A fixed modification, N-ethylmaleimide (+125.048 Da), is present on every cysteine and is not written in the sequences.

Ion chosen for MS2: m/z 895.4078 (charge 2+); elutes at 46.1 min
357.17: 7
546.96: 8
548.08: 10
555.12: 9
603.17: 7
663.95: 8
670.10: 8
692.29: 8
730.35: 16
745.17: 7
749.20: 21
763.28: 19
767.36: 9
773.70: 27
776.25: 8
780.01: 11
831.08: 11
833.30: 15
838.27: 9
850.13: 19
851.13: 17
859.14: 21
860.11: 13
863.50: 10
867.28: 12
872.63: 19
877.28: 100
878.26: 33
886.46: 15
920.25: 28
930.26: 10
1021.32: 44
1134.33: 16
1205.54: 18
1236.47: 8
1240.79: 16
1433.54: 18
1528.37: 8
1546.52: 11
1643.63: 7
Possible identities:
1. NEICALTSYDHEAAK 99%
Mods: only the fixed ones
Elemental formula: C76H116N20O28S
Calculated monoisotopic mass: 1788.7989 Da
Bonds covered: 11 of 14
Observed mass: 1788.801 Da
Residues the ladder does not order: H11-A14
Labelled peaks:
357.17: 7 b3
546.96: 8 ?
548.08: 10 ?
555.12: 9 y5
603.17: 7 y11++
663.95: 8 ?
670.10: 8 y6
692.29: 8 ?
730.35: 16 ?
745.17: 7 ?
749.20: 21 ?
763.28: 19 ?
767.36: 9 ?
773.70: 27 y13++
776.25: 8 ?
780.01: 11 ?
831.08: 11 ?
833.30: 15 y7
838.27: 9 y14++
850.13: 19 ?
851.13: 17 ?
859.14: 21 ?
860.11: 13 ?
863.50: 10 ?
867.28: 12 ?
872.63: 19 ?
877.28: 100 ?
878.26: 33 ?
886.46: 15 precursor-H2O++
920.25: 28 y8
930.26: 10 ?
1021.32: 44 y9
1134.33: 16 y10
1205.54: 18 y11
1236.47: 8 ?
1240.79: 16 ?
1433.54: 18 y12
1528.37: 8 ?
1546.52: 11 y13
1643.63: 7 b14

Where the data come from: Enzyme used for proteolysis: trypsin. Data were collected with CID fragmentation on Orbitrap Fusion Lumos. Expect fragment mass errors of up to 0.5 m/z.